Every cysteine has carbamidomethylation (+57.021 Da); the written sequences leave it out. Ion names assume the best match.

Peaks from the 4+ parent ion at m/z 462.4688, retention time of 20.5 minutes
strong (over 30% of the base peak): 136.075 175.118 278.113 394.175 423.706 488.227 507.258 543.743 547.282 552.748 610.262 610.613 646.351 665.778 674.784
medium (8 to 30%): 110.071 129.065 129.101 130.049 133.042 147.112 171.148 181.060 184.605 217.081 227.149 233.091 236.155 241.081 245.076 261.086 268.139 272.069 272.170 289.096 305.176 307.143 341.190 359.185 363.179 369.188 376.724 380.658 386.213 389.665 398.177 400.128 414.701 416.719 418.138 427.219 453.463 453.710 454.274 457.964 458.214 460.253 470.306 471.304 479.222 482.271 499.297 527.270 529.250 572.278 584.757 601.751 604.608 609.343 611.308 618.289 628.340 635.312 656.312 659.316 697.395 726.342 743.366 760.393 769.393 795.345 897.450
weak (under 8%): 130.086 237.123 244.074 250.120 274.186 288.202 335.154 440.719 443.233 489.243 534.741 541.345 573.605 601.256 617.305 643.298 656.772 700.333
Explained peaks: y1 (175.12) | y5++ (359.19) | y6++ (423.71) | y7++ (488.23) | y8++ (552.75) | y9++ (610.26) | y10++ (674.78) | y13+++ (573.61) | b3 (386.21) | b4 (499.30) | b5 (628.34) | b6 (743.37) | y3-NH3 (443.23) | y4-NH3 (572.28) | y5-NH3 (700.33) | y6-H2O++ (414.70) | y7-H2O++ (479.22) | y8-H2O++ (543.74) | y9-H2O++ (601.26) | y9-NH3++ (601.75) | y10-H2O++ (665.78) | b2-NH3 (268.14) | b3-NH3 (369.19) | b3-H2O++ (184.61) | b4-NH3 (482.27) | b5-NH3 (611.31) | b6-NH3 (726.34) | b6-H2O++ (363.18) | a4 (471.30) | precursor-H2O++++ (457.96) | precursor-NH3++++ (458.21) | ED-CO internal (217.08) | ED internal (245.08)
Potential peptides:
- QRTLEDEEEQERER [99%]
Modifications: none | Theoretical neutral mass: 1845.8453 Da | Precursor error: +0.4 ppm | Explained intensity: 42% | Bonds covered: 9 of 13 | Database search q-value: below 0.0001 | Taxon: Mus musculus | Precursor neutral mass: 1845.846 Da | Order not shown by the fragments: R2-T3, Q10-E13

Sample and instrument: Source organism: Mus musculus. Enzymatic digestion was performed using trypsin. The fragmentation method was HCD, and the measurements were made on Orbitrap Eclipse.